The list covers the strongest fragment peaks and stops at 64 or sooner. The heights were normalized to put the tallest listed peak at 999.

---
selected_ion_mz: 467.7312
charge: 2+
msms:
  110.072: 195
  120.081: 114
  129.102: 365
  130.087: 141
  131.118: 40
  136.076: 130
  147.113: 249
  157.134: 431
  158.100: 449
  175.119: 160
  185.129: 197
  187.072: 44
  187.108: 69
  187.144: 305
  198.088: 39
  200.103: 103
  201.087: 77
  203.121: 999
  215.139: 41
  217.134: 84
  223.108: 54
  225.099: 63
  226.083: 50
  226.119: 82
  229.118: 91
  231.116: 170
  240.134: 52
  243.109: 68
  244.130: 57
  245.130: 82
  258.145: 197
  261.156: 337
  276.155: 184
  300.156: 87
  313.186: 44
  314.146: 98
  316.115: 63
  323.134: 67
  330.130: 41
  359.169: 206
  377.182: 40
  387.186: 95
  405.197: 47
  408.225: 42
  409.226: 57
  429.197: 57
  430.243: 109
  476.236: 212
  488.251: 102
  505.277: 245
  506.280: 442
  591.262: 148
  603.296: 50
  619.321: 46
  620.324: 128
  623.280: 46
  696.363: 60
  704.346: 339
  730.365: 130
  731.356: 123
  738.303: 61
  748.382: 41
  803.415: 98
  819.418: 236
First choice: MVLDAEEK, 0.99
Mods: none
Chemical formula: C39H67N9O15S
Monoisotopic mass: 933.4477 Da
Precursor error: +0.1 ppm
Share of listed intensity explained: 38%
Bond coverage: 7 of 7
Stretches of unproven order: none
Matched peaks:
129.102 y1-H2O
130.087 y1-NH3
147.113 y1
203.121 a2
231.116 b2
258.145 y2-H2O
276.155 y2
300.156 int. LDA
316.115 int. DAE
330.130 int. AEE
387.186 y3-H2O
405.197 y3
429.197 int. LDAE
476.236 y4
591.262 y5
704.346 y6
803.415 y7

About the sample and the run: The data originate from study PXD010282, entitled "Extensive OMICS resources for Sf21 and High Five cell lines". The study covers Spodoptera frugiperda and Trichoplusia ni. The sample: strain: Sf21; material: cells; extract: tryptic peptides, high pH reversed-phase prefractionated; method: MaxQuant Andromeda peak list, HCD FTMS. Protease: trypsin. Fragment peaks have been charge-reduced to 1+ wherever their charge could be determined.